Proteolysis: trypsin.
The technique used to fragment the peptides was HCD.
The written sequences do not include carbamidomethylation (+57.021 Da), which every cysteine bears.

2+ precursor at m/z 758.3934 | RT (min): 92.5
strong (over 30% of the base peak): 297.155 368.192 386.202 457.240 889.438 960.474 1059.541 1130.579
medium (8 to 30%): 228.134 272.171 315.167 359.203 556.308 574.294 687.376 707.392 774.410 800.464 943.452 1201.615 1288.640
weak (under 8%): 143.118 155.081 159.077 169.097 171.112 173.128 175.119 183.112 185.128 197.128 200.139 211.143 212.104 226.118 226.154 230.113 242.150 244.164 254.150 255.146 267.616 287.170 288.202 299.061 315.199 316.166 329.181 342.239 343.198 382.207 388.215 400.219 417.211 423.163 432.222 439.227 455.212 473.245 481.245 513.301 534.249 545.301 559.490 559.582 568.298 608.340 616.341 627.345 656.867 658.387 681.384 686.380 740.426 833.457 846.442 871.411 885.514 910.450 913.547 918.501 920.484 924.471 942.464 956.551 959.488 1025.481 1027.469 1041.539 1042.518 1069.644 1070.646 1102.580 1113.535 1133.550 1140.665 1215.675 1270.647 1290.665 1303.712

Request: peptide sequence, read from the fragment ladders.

Taking the precursor at m/z 758.3934 with its charge of 2+, we get a neutral mass of 1514.772 Da.

y series from the C-terminal end, starting value H2O + H+ (19.018):
y1 175.119: +156.101 = R
y2 272.171: +97.052 = P
y3 359.203: +87.032 = S
y4 473.245: +114.042 = N
y5 574.294: +101.049 = T
y6 687.376: +113.082 = L/I
y7 774.410: +87.034 = S
y8 889.438: +115.028 = D
y9 960.474: +71.036 = A
y10 1059.541: +99.067 = V
y11 1130.579: +71.038 = A
y12 1201.615: +71.036 = A
y13 1288.640: +87.025 = S
Taking the last y ion from MH+ leaves 227.14 = tentatively A + R, or L/I + N, or Q + V, order unknown

b series from the N-terminal end, starting value H+ (1.007):
b2 228.134: +227.127 = tentatively A + R, or L/I + N, or Q + V, order unknown
b3 315.167: +87.033 = S
b4 386.202: +71.035 = A
b5 457.240: +71.038 = A
b6 556.308: +99.068 = V
b7 627.345: +71.037 = A

So far the sequence reads (227.127 Da)SAAVADSLTNSPR, with masses in place of the unread parts. Each L may be isoleucine.

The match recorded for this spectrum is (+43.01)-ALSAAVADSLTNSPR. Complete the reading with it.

227.127: (+43.01)-AL, 227.127 by calculation
Peptide mass: 1514.769 Da (calculated).

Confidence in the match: 99%
Annotated peaks: 175.119 = y1; 272.171 = y2; 359.203 = y3; 473.245 = y4; 574.294 = y5; 687.376 = y6; 774.410 = y7; 889.438 = y8; 960.474 = y9; 1059.541 = y10; 1130.579 = y11; 1201.615 = y12; 1288.640 = y13; 228.134 = b2; 315.167 = b3; 386.202 = b4; 457.240 = b5; 556.308 = b6; 627.345 = b7; 255.146 = y2-NH3; 942.464 = y9-H2O; 943.452 = y9-NH3; 1041.539 = y10-H2O; 1042.518 = y10-NH3; 1270.647 = y13-H2O; 297.155 = b3-H2O; 368.192 = b4-H2O; 439.227 = b5-H2O; 924.471 = b10-H2O; 200.139 = a2; 287.170 = a3; 143.118 = internal AV-CO; 159.077 = internal SA; 171.112 = internal AV; 212.104 = internal SAA-H2O; 230.113 = internal SAA; 242.150 = internal AAV; 329.181 = internal LTN; 343.198 = internal LSAA